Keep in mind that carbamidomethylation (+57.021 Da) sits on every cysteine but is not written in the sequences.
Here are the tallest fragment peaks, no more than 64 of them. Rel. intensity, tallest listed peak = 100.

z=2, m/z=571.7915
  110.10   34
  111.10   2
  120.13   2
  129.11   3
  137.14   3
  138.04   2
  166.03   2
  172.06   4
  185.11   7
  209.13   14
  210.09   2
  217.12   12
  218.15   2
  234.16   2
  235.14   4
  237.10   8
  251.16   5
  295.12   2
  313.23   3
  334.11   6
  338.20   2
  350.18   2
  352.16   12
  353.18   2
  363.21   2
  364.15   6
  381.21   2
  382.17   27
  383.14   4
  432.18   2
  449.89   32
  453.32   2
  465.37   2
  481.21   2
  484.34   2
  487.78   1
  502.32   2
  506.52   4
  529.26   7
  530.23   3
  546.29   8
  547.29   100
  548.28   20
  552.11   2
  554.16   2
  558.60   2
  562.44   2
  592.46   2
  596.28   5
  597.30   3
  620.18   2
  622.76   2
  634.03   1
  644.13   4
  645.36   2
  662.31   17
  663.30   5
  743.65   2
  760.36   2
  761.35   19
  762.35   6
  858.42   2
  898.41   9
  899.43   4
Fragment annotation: 110.10: imm H, 185.11: y1, 217.12: a2, 313.23: y2, 364.15: b3-H2O, 381.21: y6^2, 382.17: b3, 383.14: b3 isotope, 449.89: y7^2, 481.21: b4, 529.26: y4-H2O, 547.29: y4, 548.28: y4 isotope, 596.28: b5, 662.31: y5, 663.30: y5 isotope, 761.35: y6, 762.35: y6 isotope, 898.41: y7, 899.43: y7 isotope
Possible sequences:
* MLHVDPHQR(+10.01) | 99%
Theoretical neutral mass: 1141.5690 Da | Precursor mass error: -0.5 ppm | Observed mass: 1141.568 Da | Stretches of unproven order: M1-L2, P6-H7

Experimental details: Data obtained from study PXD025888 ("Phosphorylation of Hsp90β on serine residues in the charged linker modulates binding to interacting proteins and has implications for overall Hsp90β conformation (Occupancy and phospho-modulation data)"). The biological source of the sample is Homo sapiens. Data were collected on Orbitrap Fusion. MS2 resolution: low (0.5 m/z tolerance).